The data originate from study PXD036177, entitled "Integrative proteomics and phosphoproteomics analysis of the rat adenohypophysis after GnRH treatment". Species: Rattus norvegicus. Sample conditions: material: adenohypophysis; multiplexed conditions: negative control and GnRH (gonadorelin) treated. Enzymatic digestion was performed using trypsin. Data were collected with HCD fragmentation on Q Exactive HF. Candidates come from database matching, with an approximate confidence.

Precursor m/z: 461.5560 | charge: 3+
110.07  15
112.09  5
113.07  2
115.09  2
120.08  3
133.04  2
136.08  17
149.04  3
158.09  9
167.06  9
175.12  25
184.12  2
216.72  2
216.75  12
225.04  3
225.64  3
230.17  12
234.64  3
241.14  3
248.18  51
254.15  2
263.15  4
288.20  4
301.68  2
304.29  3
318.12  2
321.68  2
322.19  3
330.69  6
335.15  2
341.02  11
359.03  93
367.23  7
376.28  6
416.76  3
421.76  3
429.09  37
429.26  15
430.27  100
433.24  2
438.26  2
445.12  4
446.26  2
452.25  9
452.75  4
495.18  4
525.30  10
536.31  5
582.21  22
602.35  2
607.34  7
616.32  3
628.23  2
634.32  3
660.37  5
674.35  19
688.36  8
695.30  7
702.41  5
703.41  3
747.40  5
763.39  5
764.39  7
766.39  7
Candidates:
1. [TMT6plex]-HTGYLSC[Carbamidomethyl]C[Carbamidomethyl]R, 99%
Modified residues: a TMT 6/10/11-plex tag on the N-terminus, carbamidomethylation on C7 and carbamidomethylation on C8 | Mass error: +2.0 ppm | Matched intensity: 26% | Backbone bonds with an ion: 8 of 8 | Observed mass: 1381.646 Da
Annotated peaks: 110.07: Imm-H; 112.09: Imm-R-17; 133.04: Imm-C(cam); 136.08: Imm-Y; 158.09: y1-17; 175.12: y1; 184.12: b1^2+; 225.64: b2-18^2+; 230.17: tag ion; 234.64: b2^2+; 254.15: b3-18^2+; 263.15: b3^2+; 318.12: y2-17; 335.15: y2; 367.23: b1; 495.18: y3; 525.30: b3; 582.21: y4; 660.37: a4; 688.36: b4; 695.30: y5